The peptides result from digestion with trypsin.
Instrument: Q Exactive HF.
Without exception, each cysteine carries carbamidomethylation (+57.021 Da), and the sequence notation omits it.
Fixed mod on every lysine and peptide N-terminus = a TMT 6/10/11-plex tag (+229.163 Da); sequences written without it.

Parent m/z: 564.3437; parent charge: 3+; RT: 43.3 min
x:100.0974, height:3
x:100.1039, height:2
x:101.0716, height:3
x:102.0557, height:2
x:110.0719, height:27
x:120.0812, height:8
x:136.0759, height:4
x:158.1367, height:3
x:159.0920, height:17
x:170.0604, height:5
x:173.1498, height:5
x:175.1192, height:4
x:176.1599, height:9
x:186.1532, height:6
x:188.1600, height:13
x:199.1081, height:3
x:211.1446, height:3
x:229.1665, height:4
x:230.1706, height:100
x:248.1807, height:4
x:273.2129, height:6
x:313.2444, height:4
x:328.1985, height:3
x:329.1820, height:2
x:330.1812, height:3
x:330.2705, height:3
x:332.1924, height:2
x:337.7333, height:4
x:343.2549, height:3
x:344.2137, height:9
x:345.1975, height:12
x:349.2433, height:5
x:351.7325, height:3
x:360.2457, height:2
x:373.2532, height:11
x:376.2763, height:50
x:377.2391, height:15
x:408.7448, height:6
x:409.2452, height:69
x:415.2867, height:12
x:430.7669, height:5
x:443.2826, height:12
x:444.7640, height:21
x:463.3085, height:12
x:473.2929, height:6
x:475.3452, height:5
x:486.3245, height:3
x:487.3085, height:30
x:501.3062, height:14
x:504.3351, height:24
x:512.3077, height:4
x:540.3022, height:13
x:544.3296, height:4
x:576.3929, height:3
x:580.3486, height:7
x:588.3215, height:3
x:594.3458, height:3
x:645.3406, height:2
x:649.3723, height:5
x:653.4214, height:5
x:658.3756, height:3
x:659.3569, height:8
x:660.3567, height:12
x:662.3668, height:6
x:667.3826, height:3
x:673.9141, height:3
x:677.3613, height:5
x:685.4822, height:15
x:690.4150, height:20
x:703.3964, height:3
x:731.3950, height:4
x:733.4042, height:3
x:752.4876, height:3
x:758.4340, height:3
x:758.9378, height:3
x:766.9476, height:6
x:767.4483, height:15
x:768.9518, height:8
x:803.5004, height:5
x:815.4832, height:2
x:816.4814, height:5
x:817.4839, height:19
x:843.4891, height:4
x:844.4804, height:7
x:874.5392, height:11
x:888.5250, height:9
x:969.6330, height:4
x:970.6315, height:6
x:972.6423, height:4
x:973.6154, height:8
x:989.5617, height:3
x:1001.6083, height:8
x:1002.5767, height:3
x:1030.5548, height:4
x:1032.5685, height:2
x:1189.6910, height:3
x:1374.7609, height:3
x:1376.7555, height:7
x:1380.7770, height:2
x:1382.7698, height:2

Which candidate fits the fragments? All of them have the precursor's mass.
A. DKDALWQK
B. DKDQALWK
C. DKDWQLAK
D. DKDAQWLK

Choose A, DKDALWQK.

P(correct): 99%
Peak annotations: 101.0716 (Q immonium) | 159.0920 (W immonium) | 230.1706 (intact tag) | 345.1975 (b1+) | 351.7325 (b2++) | 376.2763 (y1+) | 409.2452 (b3++) | 444.7640 (b4++) | 486.3245 (y2-H2O+) | 487.3085 (y2-NH3+) | 501.3062 (b5++) | 504.3351 (y2+) | 544.3296 (int KDA) | 594.3458 (b6++) | 649.3723 (b7-H2O++) | 658.3756 (b7++) | 673.9141 (y7++) | 690.4150 (y3+) | 803.5004 (y4+) | 817.4839 (b3+) | 874.5392 (y5+) | 888.5250 (b4+) | 973.6154 (a5+) | 989.5617 (y6+) | 1001.6083 (b5+)
Probable second peptide in the scan: GGVPLVK [z=2] - 344.2137 (b2+) | 443.2826 (b3+) | 475.3452 (y2+) | 653.4214 (b5+) | 685.4822 (y4+) | 752.4876 (b6+)